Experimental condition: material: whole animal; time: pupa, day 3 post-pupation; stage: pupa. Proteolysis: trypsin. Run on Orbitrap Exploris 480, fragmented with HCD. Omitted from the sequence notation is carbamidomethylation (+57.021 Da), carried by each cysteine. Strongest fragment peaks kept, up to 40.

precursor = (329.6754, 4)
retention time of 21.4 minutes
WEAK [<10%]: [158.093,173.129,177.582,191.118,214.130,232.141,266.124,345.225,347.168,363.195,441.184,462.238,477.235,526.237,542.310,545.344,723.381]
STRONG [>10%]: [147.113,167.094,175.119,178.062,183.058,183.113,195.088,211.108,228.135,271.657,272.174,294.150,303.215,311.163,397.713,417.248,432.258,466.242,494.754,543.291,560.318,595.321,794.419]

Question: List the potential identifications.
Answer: EVVGHAQYEKR
Conf.: confident, 99%

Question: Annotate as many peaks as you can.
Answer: 175.119 y1; 303.215 y2; 432.258 y3; 595.321 y4; 723.381 y5; 794.419 y6; 397.713 y6^2+; 466.242 y7^2+; 311.163 y7^3+; 494.754 y8^2+; 363.195 y9^3+; 158.093 y1-17; 211.108 b2-18; 167.094 internal-GH-28; 195.088 internal-GH; 266.124 internal-GHA